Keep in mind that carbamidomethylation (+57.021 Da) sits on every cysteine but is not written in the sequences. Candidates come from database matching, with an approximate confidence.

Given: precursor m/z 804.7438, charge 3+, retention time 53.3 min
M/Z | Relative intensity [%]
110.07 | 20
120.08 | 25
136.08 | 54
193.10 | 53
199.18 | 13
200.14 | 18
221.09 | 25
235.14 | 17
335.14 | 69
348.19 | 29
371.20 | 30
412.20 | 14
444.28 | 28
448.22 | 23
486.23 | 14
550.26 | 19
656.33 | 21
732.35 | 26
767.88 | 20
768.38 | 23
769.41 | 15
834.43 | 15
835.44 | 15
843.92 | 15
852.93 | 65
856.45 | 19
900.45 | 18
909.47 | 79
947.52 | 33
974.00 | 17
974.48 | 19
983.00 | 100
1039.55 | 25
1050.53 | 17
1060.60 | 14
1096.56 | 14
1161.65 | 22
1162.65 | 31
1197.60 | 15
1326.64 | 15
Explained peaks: 371.20 (y3 +HSK), 486.23 (y4 +D), 656.33 (y6 +GL), 769.41 (y7 +L), 856.45 (y8 +S), 1050.53 (y10 +GH), 1197.60 (y11 +F), 1326.64 (y12 +E), 732.35 (y13(2+) +H), 767.88 (y14(2+) +A), 852.93 (y16(2+) +VA), 909.47 (y17(2+) +L), 983.00 (y18(2+) +F), 1039.55 (y19(2+) +L), 1096.56 (y20(2+) +N), 221.09 (b2 +GY), 335.14 (b3 +N), 448.22 (b4 +L), 843.92 (y16-H2O(2+)), 900.45 (y17-H2O(2+)), 974.00 (y18-H2O(2+)), 974.48 (y18-NH3(2+)), 193.10 (a2), 110.07 (immonium H), 120.08 (immonium F), 136.08 (immonium Y), 768.38 (y14(2+) isotope)
Top candidate: GYNLFLVAAHEFGHSLGLDHSK
Confidence in the match: 99%
Calculated monoisotopic mass: 2411.2022 Da
Precursor error: +3.0 ppm
Share of listed intensity explained: 76%
Cleavages seen: 15 of 21
Precursor neutral mass: 2411.210 Da

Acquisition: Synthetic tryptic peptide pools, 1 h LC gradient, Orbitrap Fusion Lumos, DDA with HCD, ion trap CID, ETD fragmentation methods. Conditions of this sample: run type: standard; material: synthetic tryptic peptide pool. Spectra were acquired by HCD fragmentation. The peptides are synthetic standards.